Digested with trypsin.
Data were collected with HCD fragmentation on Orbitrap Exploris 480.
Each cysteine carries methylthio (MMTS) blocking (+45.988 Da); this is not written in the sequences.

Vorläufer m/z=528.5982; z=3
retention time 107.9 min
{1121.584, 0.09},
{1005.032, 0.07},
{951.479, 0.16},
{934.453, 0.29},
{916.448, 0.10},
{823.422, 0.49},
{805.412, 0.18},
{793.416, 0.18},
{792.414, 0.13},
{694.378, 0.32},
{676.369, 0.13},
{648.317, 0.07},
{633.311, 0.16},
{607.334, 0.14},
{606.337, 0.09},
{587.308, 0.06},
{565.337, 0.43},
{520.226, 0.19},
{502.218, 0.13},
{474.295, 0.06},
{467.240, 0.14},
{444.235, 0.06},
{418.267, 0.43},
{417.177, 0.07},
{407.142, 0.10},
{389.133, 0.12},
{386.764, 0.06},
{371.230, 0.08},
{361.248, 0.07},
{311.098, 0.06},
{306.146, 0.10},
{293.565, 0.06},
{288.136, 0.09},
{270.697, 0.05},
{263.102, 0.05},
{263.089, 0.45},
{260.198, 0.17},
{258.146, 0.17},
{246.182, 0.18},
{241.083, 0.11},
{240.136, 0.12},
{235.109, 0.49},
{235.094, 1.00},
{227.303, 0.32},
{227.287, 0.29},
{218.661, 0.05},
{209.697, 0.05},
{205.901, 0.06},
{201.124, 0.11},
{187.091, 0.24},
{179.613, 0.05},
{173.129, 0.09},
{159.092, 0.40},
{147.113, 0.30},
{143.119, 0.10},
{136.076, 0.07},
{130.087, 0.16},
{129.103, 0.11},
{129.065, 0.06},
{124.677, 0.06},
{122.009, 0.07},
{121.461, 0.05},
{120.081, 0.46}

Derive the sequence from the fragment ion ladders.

For precursor m/z 528.5982 and charge 3+: neutral mass 1582.773 Da.

y ions read from the C-terminal end; the starting point is water plus a proton (19.018):
y1 147.113: +128.095 = K
y2 260.198: +113.085 = L/I
y3 361.248: +101.050 = T
y4 418.267: +57.019 = G
y5 565.337: +147.070 = F
y6 694.378: +129.041 = E
y7 823.422: +129.044 = E
y8 951.479: +128.057 = Q
y10 1121.584: +170.105 = tentatively A + V, or G + L/I, order unknown
Last y ion to whole peptide (MH+): 462.20 = a stretch of undetermined residues

b ions, from the N-terminus, starting at a proton (1.007):
b2 263.089: +262.082 = tentatively C(+45.99) + L/I, or D + F, or D + M(+15.99), or M + M, order unknown
b 520.226: +257.137 = tentatively E + K, or R + T, order unknown
b 633.311: +113.085 = L/I

Between the cleavages of b 263.089 and y 1121.584, by the precursor mass: 200.11 = tentatively L/I + S, or T + V, order unknown
Between the cleavages of b 520.226 and y 1121.584, by the precursor mass: 57.02 = G

Partial sequence: (262.082 Da)(200.11 Da)GLQEEFGTLK. I and L are not distinguished.

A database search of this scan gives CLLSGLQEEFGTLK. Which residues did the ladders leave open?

C[+45.9877]L weighs 262.081, for the gap of 262.082.
LS weighs 200.116, for the gap of 200.11.
Peptide mass: 1582.774 Da (calculated).

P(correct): 99%
Fragment matches: a2+ = 235.094 | y7+ = 823.422 | imm. F = 120.081 | b2+ = 263.089 | y5+ = 565.337 | y4+ = 418.267 | y6+ = 694.378 | y1+ = 147.113 | y8-NH3+ = 934.453 | b5+ = 520.226 | y7-H2O+ = 805.412 | y2+ = 260.198 | internal-LSG = 258.146 | y1-NH3+ = 130.087 | y8+ = 951.479 | b6+ = 633.311 | y8-H2O++ = 467.240 | y6-H2O+ = 676.369 | b5-H2O+ = 502.218 | internal-LSG-H2O = 240.136 | y1-H2O+ = 129.103 | y4-NH3++ = 201.124 | internal-FGT = 306.146 | internal-FGT-H2O = 288.136 | y10+ = 1121.584 | internal-LLSG = 371.230 | a1+ = 122.009 | y3+ = 361.248